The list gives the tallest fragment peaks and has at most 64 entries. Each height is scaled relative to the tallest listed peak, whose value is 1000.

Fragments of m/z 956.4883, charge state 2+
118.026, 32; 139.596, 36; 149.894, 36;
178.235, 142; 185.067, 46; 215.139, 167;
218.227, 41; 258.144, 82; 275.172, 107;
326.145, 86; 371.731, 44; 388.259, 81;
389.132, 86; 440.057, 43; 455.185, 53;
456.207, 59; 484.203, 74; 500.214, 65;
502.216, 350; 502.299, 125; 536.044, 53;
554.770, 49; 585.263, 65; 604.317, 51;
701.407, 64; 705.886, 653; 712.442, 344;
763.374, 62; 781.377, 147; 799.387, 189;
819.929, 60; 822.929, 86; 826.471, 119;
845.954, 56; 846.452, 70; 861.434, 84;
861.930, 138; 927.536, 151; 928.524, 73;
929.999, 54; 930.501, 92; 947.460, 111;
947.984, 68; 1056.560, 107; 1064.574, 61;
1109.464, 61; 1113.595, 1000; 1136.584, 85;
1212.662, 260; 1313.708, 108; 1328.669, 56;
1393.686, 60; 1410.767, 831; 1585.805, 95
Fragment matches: 275.172 -> y2 +QK; 388.259 -> y3 +I; 502.299 -> y4 +N; 712.442 -> y6 +PL; 826.471 -> y7 +N; 927.536 -> y8 +T; 1056.560 -> y9 +E; 1113.595 -> y10 +G; 1212.662 -> y11 +V; 1313.708 -> y12 +T; 1410.767 -> y13 +P; 705.886 -> y13++; 215.139 -> b2 +LT; 502.216 -> b5 +DGD; 799.387 -> b8 +PTV; 258.144 -> y2-NH3; 484.203 -> b5-H2O; 781.377 -> b8-H2O; 947.984 -> prec-NH3++; 389.132 -> int(TDGD)
Putative peptide: LTDGDPTVGETNPLNIQK
Estimated confidence: 99%
Close rivals: none
Precursor mass error: +1.8 ppm
Matched intensity: 69%
Bond coverage: 12 of 17
Protein match: Inter-alpha-trypsin inhibitor heavy chain H4 (ITIH4, Q3T052)
Residues: 384-401
Protein's organism: Bos taurus
Neutral mass: 1910.962 Da
Cleavage: one end was not made by the enzyme
Order taken from the database: L1-T2, D3-D5, P13-L14, Q17-K18

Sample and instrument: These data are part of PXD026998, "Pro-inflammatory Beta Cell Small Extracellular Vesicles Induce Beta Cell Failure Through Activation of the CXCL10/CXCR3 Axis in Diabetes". Organism(s): Mus musculus. Conditions of this sample: strain: MIN6; material: small extracellular vesicles from beta cells. Protease for the digest: trypsin. The measurements used Orbitrap Fusion Lumos as the mass spectrometer and HCD for fragmentation.